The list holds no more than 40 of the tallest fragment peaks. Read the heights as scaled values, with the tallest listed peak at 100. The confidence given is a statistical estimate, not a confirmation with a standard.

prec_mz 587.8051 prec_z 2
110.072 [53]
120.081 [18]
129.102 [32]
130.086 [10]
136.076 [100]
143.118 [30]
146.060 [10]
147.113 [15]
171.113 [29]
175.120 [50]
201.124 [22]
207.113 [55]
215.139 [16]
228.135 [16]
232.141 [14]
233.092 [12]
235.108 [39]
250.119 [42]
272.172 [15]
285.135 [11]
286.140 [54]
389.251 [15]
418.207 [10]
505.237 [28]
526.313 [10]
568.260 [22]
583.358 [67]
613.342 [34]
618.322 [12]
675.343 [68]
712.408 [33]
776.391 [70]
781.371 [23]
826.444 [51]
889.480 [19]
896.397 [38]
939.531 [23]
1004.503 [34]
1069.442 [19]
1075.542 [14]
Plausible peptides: {"VADLTGLSGEGR": "99%"}
Modifications: none | Formula: C48H83N15O19 | Precursor error: -2.8 ppm | Bond coverage: 10 of 11 | Order taken from the database: G9-E10
Peak labels:
- y1, 175.12
- y2, 232.14
- y4, 418.21
- y5, 505.24
- y6, 618.32
- y7, 675.34
- y8, 776.39
- y9, 889.48
- y10, 1004.50
- y11, 1075.54
- b2, 171.11
- b3, 286.14
- a2, 143.12
Another precursor seems to contribute: HFEM[+15.9949]EDELVSHITR (3+), giving b2 285.14, y3 389.25, y4 526.31, y5 613.34, y6 712.41

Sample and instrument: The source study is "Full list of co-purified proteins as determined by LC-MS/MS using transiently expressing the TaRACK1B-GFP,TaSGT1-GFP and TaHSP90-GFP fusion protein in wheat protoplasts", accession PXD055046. The sample was obtained from Triticum aestivum. Sample conditions: material: protoplasts; genotype: transient expression of TaSGT1-GFP; treatment: bait TaSGT1-GFP; time: 16 h after transfection; extract: immunoprecipitation eluate. The enzyme used for digestion was trypsin. Method used for fragmentation: HCD.